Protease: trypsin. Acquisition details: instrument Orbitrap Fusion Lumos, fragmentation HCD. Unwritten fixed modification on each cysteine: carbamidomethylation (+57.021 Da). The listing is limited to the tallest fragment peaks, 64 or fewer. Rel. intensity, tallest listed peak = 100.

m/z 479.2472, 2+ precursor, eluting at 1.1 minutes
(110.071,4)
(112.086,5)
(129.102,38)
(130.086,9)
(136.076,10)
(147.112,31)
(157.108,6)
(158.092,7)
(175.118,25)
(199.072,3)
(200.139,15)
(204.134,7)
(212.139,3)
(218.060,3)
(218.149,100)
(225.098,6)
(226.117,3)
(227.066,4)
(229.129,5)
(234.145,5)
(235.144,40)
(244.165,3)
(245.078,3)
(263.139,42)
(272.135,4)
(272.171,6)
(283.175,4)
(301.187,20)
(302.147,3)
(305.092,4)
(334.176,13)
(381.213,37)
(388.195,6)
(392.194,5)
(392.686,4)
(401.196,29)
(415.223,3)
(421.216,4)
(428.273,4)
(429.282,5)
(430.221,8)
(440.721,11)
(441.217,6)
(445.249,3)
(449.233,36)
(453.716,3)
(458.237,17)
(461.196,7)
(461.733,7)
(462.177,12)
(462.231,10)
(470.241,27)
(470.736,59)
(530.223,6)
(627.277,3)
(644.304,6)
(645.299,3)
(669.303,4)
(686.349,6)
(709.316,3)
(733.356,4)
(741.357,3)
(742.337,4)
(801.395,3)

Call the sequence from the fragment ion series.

The 2+ precursor at m/z 479.2472 corresponds to a neutral mass of 956.480 Da.

Beginning at water plus a proton (19.018), read the y ions from the C-terminus:
y1 175.118: +156.100 = R
y2 272.171: +97.053 = P
y3 428.273: +156.102 = R
y5 686.349: +258.076 = possibly E + E
y6 801.395: +115.046 = D
Gap from the last y ion to MH+: 156.09 = R

b ladder from the N-terminus, baseline proton = 1.007:
b2 272.135: +271.128 = possibly D + R (order not shown)
b4 530.223: +258.088 = possibly E + E
(MH+ - H2O) less the final b ion: 409.25 = an unread stretch

Putting the steps together: RD{258.088}RPR. This is not a full sequence.

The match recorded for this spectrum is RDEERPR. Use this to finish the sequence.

EE weighs 258.085, for the gap of 258.088.
Peptide mass: 956.479 Da (calculated).

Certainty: highly likely
What each peak is: 112.086: imm(R-NH3) | 157.108: y1-H2O | 158.092: y1-NH3 | 175.118: y1 | 272.135: b2 | 272.171: y2 | 392.194: b6^2+ | 392.686: y6-NH3^2+ | 401.196: y6^2+ | 428.273: y3 | 470.241: precursor-H2O^2+ | 470.736: precursor-NH3^2+ | 530.223: b4 | 669.303: b5-NH3 | 686.349: y5 | 801.395: y6